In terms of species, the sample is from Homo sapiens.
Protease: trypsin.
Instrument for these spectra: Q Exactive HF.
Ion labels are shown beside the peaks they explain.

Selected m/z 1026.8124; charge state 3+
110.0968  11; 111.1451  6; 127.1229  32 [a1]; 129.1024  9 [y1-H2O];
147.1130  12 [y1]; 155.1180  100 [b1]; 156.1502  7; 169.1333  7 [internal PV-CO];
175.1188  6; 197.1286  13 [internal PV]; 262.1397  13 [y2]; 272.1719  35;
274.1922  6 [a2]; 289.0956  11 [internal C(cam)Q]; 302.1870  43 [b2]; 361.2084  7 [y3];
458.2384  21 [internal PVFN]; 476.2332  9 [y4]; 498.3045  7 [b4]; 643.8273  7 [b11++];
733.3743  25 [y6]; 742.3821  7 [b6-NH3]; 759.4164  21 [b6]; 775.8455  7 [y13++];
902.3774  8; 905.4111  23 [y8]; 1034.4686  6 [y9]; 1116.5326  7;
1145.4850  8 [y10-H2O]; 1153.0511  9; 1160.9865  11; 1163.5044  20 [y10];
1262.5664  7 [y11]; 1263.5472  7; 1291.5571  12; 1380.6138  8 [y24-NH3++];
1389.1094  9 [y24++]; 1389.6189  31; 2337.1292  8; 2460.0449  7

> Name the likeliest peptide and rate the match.
(+26)-KFPVFNPATEEELC(cam)QVEEGDKEDVDK, 90%

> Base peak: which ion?
Peak at m/z 155.1180, assigned b1: the first residue (K), charge 1+.

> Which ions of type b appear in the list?
b1, b2, b4, b6 and b11.

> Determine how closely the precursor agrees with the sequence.
The computed m/z is 1026.8131; the error is therefore -0.7 ppm.